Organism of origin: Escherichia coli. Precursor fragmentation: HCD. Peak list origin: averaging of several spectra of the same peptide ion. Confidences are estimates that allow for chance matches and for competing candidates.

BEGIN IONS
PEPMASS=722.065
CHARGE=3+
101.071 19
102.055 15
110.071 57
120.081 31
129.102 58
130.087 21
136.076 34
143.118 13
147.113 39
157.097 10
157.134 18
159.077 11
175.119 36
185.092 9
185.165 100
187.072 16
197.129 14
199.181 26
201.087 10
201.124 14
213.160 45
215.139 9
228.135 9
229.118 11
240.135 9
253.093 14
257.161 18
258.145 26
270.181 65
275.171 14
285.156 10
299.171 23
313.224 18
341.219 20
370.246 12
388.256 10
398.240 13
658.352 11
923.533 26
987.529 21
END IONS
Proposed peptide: VLGAIGVVETTHPVNM[+15.9949]AALQK
Probability correct: 0.90
Modified residues: oxidation on M16
Elemental formula: C95H162N26O29S
Monoisotopic mass: 2163.1722 Da
Cleavages seen: 7 of 20
From protein: Adenosylmethionine-8-amino-7-oxononanoate aminotransferase (bioA, P12995)
Protein positions: 361-381
Taxon: Escherichia coli
Residues whose order the peaks leave open: V1-L2, I5-H12, P13-A18
Peak labels: 101.071 Imm-Q | 102.055 Imm-E | 110.071 Imm-H | 129.102 y1-H2O | 130.087 y1-NH3 | 147.113 y1 | 157.097 GV internal | 185.165 a2 | 197.129 PV internal | 201.124 VE-CO internal | 213.160 b2 | 229.118 VE internal | 257.161 y2-H2O | 258.145 y2-NH3 | 270.181 b3 | 275.171 y2 | 299.171 GAIG internal | 313.224 a4 | 341.219 b4 | 370.246 y3-H2O | 388.256 y3 | 923.533 y9-CH4SO | 987.529 y9